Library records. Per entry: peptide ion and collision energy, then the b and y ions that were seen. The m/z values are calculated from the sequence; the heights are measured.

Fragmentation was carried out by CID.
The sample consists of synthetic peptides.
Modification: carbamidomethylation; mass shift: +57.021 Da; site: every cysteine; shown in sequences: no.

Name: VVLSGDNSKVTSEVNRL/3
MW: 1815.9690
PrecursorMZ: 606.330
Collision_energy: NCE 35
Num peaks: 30
199.144 5 b2
312.228 2 b3
359.198 1 y6^2+
399.260 1 b4
402.246 3 y3
409.722 2 y7^2+
456.282 2 b5
459.256 1 y8^2+
500.277 2 b10^2+
501.314 5 y4
523.304 2 y9^2+
550.801 5 b11^2+
566.820 2 y10^2+
571.309 2 b6
594.317 10 b12^2+
623.841 2 y11^2+
630.357 3 y5
658.838 3 b13^2+
681.355 3 y12^2+
708.372 2 b14^2+
709.865 12 y13^2+
717.389 5 y6
753.381 27 y14^2+
772.384 1 b8
809.923 100 y15^2+
818.437 3 y7
843.444 5 b16^2+
859.458 3 y16^2+
900.479 1 b9
999.547 2 b10

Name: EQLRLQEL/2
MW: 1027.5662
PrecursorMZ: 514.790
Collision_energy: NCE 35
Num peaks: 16
258.108 28 b2
261.145 63 y2
320.692 5 b5^2+
371.193 35 b3
384.722 5 b6^2+
386.240 2 y6^2+
389.203 35 y3
449.243 100 b7^2+
450.269 5 y7^2+
502.287 49 y4
527.294 23 b4
640.378 16 b5
658.388 53 y5
768.436 51 b6
771.472 35 y6
897.479 7 b7

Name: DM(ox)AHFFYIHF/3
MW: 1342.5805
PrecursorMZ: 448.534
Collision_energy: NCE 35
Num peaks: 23
166.086 5 y1
208.618 3 y3^2+
263.070 11 b2
290.150 6 y4^2+
303.145 5 y2
309.621 5 b5^2+
334.107 9 b3
363.684 5 y5^2+
383.155 9 b6^2+
416.229 23 y3
437.218 100 y6^2+
464.687 3 b7^2+
471.166 9 b4
505.748 12 y7^2+
541.266 94 y8^2+
579.293 39 y4
589.758 26 b9^2+
614.784 9 y9^2+
618.234 3 b5
726.361 8 y5
765.302 3 b6
873.429 6 y6
1041.450 3 b8

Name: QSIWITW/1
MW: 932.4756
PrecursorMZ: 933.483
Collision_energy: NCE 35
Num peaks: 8
306.145 9 y2
329.182 7 b3
419.229 5 y3
515.261 14 b4
605.308 38 y4
628.345 46 b5
718.392 2 y5
729.393 100 b6

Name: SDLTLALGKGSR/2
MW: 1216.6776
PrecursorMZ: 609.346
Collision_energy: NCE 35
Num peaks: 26
175.119 1 y1
262.151 3 y2
309.190 2 y6^2+
316.150 7 b3
319.172 18 y3
344.709 4 y7^2+
401.251 10 y8^2+
417.198 17 b4
447.267 14 y4
451.775 35 y9^2+
478.774 2 b10^2+
504.289 88 y5
508.317 100 y10^2+
530.282 8 b5
565.830 11 y11^2+
601.319 23 b6
617.373 57 y6
688.410 85 y7
714.403 9 b7
771.425 3 b8
801.494 61 y8
899.520 2 b9
902.542 24 y9
956.541 3 b10
1015.626 2 y10
1043.573 3 b11

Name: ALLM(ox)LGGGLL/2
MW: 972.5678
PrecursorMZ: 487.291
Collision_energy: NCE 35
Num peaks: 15
185.128 3 b2
245.186 12 y2
298.213 6 b3
302.207 3 y3
359.229 10 y4
416.250 59 y5
445.248 59 b4
529.334 60 y6
558.332 55 b5
615.353 11 b6
672.375 6 b7
676.370 13 y7
729.396 15 b8
789.454 1 y8
842.480 100 b9

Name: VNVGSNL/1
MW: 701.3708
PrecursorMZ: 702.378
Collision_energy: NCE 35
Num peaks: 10
214.119 3 b2
246.145 3 y2
313.187 7 b3
333.177 4 y3
370.208 9 b4
390.198 16 y4
457.241 26 b5
489.267 100 y5
571.283 69 b6
603.310 7 y6